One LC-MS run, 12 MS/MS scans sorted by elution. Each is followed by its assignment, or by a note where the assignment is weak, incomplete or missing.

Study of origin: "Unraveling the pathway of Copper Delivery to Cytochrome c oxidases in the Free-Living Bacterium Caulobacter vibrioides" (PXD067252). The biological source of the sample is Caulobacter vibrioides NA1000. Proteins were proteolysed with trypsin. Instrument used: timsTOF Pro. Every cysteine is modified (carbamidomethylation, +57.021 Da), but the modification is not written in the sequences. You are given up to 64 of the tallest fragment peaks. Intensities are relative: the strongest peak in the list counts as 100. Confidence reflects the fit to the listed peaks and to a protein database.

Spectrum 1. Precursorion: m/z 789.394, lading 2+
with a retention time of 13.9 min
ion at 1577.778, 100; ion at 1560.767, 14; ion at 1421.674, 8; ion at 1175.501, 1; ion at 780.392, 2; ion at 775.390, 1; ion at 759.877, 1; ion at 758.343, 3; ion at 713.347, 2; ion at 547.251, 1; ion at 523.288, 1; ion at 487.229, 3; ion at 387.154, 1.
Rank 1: RSQDAAESARPYAR
Probability: 0.60
Labelled peaks: {"1421.674": "y13", "487.229": "b4", "758.343": "b7", "780.392": "precursor-18^2", "1577.778": "precursor"}

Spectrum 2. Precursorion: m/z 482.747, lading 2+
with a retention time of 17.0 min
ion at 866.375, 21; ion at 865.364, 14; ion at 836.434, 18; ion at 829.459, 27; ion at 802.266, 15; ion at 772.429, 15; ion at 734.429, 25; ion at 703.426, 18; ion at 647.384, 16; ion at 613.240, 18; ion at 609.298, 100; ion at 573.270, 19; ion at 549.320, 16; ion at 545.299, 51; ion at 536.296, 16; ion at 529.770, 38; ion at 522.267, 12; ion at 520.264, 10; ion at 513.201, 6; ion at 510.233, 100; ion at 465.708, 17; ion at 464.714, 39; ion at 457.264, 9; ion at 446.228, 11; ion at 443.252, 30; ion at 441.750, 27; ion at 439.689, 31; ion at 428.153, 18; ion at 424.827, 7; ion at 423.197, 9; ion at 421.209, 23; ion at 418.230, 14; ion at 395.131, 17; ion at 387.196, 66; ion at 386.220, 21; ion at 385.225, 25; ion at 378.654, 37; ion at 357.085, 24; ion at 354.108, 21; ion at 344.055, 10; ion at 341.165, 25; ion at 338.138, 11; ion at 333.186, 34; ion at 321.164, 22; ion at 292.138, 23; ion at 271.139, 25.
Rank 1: AGGGIVSTM[Oxidation]R
Probability: 0.90
Labelled peaks: {"423.197": "y3", "510.233": "y4", "609.298": "y5", "836.434": "y8", "772.429": "y8-64"}

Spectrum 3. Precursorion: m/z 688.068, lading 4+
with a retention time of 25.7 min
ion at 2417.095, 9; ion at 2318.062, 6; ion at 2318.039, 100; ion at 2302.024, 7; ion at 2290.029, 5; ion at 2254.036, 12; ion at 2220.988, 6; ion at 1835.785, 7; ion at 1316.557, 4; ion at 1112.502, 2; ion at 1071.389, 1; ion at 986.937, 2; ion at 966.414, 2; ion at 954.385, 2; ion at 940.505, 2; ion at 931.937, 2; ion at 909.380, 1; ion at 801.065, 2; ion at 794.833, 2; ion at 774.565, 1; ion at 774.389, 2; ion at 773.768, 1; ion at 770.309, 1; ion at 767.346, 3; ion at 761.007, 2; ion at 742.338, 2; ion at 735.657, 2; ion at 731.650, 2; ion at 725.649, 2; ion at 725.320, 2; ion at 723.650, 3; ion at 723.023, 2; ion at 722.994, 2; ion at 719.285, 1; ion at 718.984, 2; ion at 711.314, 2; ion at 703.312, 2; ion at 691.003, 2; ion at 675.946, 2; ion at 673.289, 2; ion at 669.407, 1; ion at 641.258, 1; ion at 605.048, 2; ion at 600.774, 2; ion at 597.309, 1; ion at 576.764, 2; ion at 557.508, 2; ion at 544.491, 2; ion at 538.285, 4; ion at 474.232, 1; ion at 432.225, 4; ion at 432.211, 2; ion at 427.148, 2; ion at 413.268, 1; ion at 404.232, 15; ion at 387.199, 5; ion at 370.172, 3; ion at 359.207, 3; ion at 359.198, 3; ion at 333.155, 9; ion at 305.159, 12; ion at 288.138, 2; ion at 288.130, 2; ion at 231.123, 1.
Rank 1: AGGFVPGGASLHNCM[Oxidation]SDHGPDVASHKK
Probability: 0.60
Labelled peaks: {"669.407": "y6", "538.285": "y10^2", "359.198": "y10^3", "1835.785": "y16", "2220.988": "y21", "2318.039": "y22", "2417.095": "y23", "333.155": "b4", "432.225": "b5", "909.380": "y16-18^2", "966.414": "y17-17^2", "2254.036": "y22-64", "305.159": "a4", "404.232": "a5", "370.172": "internal PGGAS"}

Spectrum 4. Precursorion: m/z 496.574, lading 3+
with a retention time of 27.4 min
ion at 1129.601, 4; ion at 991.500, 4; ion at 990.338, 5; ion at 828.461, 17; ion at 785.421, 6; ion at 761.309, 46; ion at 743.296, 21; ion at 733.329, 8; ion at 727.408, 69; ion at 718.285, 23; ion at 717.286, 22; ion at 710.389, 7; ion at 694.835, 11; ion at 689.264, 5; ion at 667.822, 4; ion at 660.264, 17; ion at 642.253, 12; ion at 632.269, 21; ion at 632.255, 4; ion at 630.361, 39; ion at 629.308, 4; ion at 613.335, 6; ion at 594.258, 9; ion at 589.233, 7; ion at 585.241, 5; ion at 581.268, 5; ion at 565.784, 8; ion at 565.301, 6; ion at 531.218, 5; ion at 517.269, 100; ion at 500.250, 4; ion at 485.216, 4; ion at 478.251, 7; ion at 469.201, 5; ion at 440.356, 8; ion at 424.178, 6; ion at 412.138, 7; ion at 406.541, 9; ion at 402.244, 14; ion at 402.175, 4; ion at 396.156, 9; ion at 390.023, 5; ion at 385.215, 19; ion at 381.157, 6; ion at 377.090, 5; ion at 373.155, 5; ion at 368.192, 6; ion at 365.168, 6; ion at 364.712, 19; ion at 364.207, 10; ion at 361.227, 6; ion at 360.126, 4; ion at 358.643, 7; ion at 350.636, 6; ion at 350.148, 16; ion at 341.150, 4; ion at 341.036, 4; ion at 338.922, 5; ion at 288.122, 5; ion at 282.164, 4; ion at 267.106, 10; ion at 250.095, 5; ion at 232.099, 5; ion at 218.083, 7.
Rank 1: no confident match

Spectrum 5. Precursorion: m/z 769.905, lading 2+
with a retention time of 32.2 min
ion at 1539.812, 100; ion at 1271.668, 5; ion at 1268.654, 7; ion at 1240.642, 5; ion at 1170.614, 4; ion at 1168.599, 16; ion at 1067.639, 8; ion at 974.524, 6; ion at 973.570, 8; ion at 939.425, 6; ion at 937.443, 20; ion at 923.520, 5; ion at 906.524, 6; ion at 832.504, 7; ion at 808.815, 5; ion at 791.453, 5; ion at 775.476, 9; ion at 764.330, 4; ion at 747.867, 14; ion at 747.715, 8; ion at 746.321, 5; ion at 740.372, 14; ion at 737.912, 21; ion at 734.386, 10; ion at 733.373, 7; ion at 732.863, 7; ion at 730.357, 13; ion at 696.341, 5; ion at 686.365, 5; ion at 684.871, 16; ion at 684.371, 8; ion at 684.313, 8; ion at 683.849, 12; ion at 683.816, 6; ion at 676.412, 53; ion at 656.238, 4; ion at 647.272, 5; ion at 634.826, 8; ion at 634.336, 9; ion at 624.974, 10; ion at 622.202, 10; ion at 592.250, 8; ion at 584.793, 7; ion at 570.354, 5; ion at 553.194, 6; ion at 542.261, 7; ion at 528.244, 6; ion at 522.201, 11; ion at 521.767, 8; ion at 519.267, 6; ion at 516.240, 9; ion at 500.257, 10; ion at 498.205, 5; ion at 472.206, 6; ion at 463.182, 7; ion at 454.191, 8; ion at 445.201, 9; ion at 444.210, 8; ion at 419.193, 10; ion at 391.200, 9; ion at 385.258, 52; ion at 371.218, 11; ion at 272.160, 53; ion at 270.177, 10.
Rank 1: TAVVM[Oxidation]DMVYKPLR
Probability: 0.95
Labelled peaks: {"385.258": "y3", "676.412": "y5", "775.476": "y6", "906.524": "y7", "1168.599": "y9", "584.793": "y9^2", "634.336": "y10^2", "272.160": "b3", "764.330": "b7", "500.257": "b5-18", "746.321": "b7-18", "737.912": "precursor-64^2"}

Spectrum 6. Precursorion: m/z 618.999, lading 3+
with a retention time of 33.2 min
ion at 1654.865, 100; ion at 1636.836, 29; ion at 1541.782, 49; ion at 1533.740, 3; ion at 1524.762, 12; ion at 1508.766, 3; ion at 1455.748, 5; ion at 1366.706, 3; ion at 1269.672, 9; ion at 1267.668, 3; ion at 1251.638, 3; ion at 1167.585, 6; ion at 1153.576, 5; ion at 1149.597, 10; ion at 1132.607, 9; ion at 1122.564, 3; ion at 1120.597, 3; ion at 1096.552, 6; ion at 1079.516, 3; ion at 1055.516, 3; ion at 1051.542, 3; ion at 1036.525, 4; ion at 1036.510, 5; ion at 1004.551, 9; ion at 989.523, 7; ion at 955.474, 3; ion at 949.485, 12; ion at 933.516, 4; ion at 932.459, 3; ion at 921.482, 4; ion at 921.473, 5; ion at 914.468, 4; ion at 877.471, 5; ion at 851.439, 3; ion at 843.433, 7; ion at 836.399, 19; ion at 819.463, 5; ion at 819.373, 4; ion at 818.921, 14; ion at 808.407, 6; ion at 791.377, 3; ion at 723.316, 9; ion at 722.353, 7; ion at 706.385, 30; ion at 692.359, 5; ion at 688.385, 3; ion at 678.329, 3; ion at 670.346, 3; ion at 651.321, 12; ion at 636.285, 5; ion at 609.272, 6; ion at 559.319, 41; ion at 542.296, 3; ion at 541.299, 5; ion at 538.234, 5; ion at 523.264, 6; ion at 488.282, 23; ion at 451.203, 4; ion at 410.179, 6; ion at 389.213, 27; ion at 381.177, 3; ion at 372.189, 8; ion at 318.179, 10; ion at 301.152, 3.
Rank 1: TVISANHQANLFAVANGK
Probability: 0.99
Labelled peaks: {"318.179": "y3", "389.213": "y4", "488.282": "y5", "559.319": "y6", "706.385": "y7", "819.463": "y8", "933.516": "y9", "1004.551": "y10", "1132.607": "y11", "1269.672": "y12", "692.359": "y13^2", "1541.782": "y15", "1654.865": "y16", "877.471": "y17^2", "851.439": "b8", "1036.510": "b10", "1149.597": "b11", "301.152": "y3-17", "372.189": "y4-17", "542.296": "y6-17", "1524.762": "y15-17", "1636.836": "y16-18", "818.921": "y16-18^2", "410.179": "internal SANH", "451.203": "internal ANHQ"}

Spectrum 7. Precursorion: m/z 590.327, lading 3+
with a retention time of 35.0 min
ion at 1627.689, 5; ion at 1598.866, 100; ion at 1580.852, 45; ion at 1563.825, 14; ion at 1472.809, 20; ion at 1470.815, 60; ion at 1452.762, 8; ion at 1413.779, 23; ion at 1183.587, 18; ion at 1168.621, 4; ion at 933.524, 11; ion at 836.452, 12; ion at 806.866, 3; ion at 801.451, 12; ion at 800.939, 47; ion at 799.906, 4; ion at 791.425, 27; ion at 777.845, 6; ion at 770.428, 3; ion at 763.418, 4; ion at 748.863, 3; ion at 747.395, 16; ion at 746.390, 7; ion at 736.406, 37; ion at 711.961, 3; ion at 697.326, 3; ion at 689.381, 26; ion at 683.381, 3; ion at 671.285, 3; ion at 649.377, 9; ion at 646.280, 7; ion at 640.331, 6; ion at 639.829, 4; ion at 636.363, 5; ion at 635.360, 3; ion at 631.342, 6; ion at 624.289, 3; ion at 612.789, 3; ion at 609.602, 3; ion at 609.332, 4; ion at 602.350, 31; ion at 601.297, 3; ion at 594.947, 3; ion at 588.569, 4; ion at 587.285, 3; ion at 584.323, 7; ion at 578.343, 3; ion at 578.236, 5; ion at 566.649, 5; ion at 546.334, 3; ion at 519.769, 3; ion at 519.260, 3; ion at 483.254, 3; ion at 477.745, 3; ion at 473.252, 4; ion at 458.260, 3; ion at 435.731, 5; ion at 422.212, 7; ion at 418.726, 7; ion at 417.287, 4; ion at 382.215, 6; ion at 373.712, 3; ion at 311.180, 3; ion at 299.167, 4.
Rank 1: AVQGPRPLNFSGELVGK
Probability: 0.90
Labelled peaks: {"602.350": "y6", "689.381": "y7", "836.452": "y8", "418.726": "y8^2", "1413.779": "y13", "1470.815": "y14", "1598.866": "y15", "566.649": "y16^3", "299.167": "b3", "933.524": "b9", "584.323": "b11^2", "1580.852": "y15-18", "791.425": "y15-17^2", "458.260": "b9-18^2", "311.180": "internal GPR", "578.343": "internal PRPLN"}

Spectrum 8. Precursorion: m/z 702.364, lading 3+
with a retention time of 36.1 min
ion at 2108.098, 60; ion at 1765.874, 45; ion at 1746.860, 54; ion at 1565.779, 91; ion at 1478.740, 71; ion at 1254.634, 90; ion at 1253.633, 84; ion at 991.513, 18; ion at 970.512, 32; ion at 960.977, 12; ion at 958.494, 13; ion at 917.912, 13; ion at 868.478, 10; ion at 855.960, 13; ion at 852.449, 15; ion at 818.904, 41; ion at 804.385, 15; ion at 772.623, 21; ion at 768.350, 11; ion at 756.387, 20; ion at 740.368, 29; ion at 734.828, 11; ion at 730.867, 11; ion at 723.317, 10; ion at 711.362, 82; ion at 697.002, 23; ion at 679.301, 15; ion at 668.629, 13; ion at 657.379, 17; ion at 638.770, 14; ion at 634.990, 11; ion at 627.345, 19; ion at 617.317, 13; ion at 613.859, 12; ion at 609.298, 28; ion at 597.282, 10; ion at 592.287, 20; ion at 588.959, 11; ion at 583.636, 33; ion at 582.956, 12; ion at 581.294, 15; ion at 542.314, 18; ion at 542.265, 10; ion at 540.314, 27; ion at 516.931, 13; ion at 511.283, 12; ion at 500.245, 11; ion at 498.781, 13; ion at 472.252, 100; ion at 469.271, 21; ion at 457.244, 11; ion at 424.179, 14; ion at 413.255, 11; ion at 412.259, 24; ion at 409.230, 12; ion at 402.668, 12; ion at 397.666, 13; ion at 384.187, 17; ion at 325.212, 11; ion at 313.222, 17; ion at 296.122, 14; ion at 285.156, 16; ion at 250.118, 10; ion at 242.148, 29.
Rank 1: ALGVQASGPAPADTLFHPEAR
Probability: 0.99
Labelled peaks: {"472.252": "y4", "609.298": "y5", "756.387": "y6", "970.512": "y8", "1253.633": "y11", "711.362": "y13^2", "1478.740": "y14", "1565.779": "y15", "818.904": "y16^2", "960.977": "y19^2", "242.148": "b3", "469.271": "b5", "540.314": "b6", "627.345": "b7", "852.449": "b10", "592.287": "y5-17", "730.867": "y14-18^2", "1746.860": "y17-18", "285.156": "internal GVQ", "1254.634": "y11 isotope"}

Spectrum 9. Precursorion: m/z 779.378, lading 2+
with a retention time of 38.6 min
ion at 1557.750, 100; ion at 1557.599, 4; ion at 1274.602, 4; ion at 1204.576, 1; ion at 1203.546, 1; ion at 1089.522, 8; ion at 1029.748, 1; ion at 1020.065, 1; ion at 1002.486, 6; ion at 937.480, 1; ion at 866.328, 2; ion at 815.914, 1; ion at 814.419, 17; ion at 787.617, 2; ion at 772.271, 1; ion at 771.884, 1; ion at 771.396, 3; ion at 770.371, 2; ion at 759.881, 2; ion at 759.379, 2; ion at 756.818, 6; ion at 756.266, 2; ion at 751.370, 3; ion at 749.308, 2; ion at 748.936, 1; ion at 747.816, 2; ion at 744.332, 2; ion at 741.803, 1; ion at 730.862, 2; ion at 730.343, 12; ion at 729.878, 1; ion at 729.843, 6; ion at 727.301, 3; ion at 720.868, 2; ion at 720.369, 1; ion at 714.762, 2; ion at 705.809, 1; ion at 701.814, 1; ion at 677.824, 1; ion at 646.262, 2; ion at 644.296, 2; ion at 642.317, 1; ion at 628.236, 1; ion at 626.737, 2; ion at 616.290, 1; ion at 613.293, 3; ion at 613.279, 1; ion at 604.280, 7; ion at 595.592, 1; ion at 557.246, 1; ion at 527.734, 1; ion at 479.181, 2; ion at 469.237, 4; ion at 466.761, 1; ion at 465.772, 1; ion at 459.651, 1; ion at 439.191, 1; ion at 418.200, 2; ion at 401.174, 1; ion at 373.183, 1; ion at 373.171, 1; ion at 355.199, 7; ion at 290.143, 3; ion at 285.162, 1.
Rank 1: KAPDGSNLPGLM[Oxidation]DAR
Probability: 0.60
Labelled peaks: {"1002.486": "y9", "1089.522": "y10", "469.237": "b5", "937.480": "b10", "604.280": "y5-17", "770.371": "precursor-18^2"}

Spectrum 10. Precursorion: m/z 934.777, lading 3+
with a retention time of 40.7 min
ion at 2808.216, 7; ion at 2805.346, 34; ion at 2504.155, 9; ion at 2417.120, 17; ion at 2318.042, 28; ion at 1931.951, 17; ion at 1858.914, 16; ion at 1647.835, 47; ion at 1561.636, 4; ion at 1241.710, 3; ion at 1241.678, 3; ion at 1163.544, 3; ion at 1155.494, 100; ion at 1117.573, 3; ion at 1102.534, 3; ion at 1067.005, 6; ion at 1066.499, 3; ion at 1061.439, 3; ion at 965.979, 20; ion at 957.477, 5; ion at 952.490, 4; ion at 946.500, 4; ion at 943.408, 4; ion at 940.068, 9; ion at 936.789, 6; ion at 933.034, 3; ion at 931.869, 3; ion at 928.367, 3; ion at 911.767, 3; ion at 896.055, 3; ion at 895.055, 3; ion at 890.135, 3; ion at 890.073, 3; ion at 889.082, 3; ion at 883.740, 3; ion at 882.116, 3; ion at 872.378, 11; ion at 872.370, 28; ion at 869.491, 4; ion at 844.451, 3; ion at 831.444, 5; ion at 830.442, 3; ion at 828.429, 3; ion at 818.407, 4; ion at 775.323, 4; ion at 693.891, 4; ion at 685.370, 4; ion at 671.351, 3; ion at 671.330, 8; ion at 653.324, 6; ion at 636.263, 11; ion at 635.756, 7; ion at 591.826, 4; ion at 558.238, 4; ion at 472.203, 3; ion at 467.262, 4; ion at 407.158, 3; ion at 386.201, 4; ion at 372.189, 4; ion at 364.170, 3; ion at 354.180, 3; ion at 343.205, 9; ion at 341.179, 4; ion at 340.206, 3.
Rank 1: AGGLSVDAFKPVVSGFDPDAPDDSDPAR
Probability: 0.90
Labelled peaks: {"343.205": "y3", "775.323": "y7", "872.378": "y8", "943.408": "y9", "472.203": "y9^2", "1155.494": "y11", "635.756": "y12^2", "1561.636": "y15", "1066.499": "y20^2", "2318.042": "y22", "2417.120": "y23", "2504.155": "y24", "386.201": "b5", "671.330": "b8", "818.407": "b9", "946.500": "b10", "1241.678": "b13", "1647.835": "b17", "965.979": "b20^2", "467.262": "b6-18", "653.324": "b8-18", "957.477": "b20-17^2", "407.158": "internal SGFD", "1067.005": "y20^2 isotope"}

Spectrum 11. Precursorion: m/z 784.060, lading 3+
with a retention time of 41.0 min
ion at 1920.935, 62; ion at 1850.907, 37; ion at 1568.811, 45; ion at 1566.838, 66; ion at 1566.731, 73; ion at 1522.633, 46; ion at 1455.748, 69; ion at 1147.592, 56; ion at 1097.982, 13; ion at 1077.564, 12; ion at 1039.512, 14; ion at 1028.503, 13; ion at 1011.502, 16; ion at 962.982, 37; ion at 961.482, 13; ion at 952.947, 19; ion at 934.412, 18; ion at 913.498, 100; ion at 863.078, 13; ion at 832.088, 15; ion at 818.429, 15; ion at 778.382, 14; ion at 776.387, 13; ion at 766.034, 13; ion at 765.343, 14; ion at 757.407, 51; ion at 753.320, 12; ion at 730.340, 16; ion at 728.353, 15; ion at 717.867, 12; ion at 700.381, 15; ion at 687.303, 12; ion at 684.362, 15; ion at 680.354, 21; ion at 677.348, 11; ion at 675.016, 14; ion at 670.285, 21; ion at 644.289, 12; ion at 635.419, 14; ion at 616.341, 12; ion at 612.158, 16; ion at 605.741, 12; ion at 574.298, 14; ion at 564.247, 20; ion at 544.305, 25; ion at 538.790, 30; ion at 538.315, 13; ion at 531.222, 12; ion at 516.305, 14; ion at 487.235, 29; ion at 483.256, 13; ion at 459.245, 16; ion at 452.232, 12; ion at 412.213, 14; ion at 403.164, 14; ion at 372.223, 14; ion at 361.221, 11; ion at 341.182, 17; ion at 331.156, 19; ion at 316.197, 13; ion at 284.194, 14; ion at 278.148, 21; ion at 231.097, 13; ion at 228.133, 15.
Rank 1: TATGVAATQDGMVAYGVGGALFHR
Probability: 0.90
Labelled peaks: {"459.245": "y3", "700.381": "y6", "757.407": "y7", "913.498": "y9", "538.790": "y10^2", "1147.592": "y11", "574.298": "y11^2", "717.867": "y14^2", "1920.935": "y19", "331.156": "b4", "412.213": "b5-18", "483.256": "b6-18", "778.382": "precursor-17^3", "228.133": "internal GVA", "403.164": "internal DGMV"}

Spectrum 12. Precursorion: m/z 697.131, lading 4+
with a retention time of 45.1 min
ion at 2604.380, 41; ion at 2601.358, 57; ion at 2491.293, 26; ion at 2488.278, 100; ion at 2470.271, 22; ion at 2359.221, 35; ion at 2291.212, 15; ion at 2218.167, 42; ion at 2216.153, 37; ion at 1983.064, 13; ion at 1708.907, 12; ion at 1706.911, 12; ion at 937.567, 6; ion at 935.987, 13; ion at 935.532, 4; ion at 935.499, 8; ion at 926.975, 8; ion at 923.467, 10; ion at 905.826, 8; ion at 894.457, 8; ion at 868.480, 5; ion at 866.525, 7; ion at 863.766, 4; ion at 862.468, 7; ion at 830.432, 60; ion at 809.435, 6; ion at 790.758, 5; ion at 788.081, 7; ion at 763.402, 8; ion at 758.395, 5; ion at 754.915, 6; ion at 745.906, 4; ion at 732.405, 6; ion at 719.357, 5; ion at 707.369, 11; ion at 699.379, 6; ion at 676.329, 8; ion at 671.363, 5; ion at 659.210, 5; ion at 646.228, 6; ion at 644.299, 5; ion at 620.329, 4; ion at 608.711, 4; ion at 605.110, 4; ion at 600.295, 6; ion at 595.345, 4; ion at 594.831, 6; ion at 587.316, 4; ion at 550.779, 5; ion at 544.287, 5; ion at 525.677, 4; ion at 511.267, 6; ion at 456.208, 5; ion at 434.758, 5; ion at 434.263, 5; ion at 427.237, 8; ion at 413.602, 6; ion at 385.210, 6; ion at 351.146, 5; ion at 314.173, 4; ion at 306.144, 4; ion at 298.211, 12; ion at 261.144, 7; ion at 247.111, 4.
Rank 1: ALIEAAPHLYAQFATHNAHTLAAVVR
Probability: 0.90
Labelled peaks: {"866.525": "y8", "937.567": "y9", "594.831": "y11^2", "1706.911": "y16", "935.499": "y17^2", "1983.064": "y18", "707.369": "y19^3", "763.402": "y21^3", "2359.221": "y22", "2488.278": "y23", "2601.358": "y24", "298.211": "b3", "745.906": "y14-17^2", "809.435": "y15-18^2", "926.975": "y17-17^2", "2470.271": "y23-18", "385.210": "internal IEAA", "511.267": "internal PHLY"}